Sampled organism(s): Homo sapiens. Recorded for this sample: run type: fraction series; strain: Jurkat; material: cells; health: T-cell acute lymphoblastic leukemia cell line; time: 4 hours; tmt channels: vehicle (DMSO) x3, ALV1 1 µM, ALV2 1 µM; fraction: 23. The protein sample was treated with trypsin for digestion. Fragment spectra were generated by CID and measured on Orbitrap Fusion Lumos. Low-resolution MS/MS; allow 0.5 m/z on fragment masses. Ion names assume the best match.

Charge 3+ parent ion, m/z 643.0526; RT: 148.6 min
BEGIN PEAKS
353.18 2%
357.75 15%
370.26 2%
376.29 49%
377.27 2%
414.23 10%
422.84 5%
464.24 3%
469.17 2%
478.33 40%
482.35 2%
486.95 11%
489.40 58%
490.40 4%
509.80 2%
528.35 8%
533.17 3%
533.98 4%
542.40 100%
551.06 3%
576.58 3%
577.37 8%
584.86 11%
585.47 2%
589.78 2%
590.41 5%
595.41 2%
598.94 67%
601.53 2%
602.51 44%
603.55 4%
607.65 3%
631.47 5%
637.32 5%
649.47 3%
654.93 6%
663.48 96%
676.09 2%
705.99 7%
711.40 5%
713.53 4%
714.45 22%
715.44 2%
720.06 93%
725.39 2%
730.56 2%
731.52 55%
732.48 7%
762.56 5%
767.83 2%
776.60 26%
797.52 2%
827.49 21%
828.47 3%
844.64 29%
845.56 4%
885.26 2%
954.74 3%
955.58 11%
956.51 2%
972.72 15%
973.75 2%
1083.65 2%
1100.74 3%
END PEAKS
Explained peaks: {"y1+": 376.29, "y2+": 489.40, "y3+": 602.51, "y4+": 731.52, "y5+": 844.64, "y5++": 422.84, "y6+": 972.72, "y6++": 486.95, "y7+": 1100.74, "y7++": 551.06, "y8++": 607.65, "b3+": 577.37, "b4+": 714.45, "b4++": 357.75, "b5+": 827.49, "b5++": 414.23, "b6+": 955.58, "b6++": 478.33, "b7+": 1083.65, "b7++": 542.40, "b8++": 598.94, "b9++": 663.48, "b10++": 720.06, "b11++": 776.60, "y4-H2O+": 713.53, "y1+ iso1": 377.27, "y2+ iso1": 490.40, "y3+ iso1": 603.55, "b4+ iso1": 715.44, "y4+ iso1": 732.48, "b5+ iso1": 828.47, "y5+ iso1": 845.56, "b6+ iso1": 956.51, "y6+ iso1": 973.75}
Proposed sequence: (+229.16)-AFEHLQQLELIK(+229.16) (0.99)
Intensity explained: 89%
Backbone bonds with an ion: 9 of 11
Organism: Homo sapiens
Measured neutral mass: 1926.136 Da
Order not fixed by the main ion series: A1-E3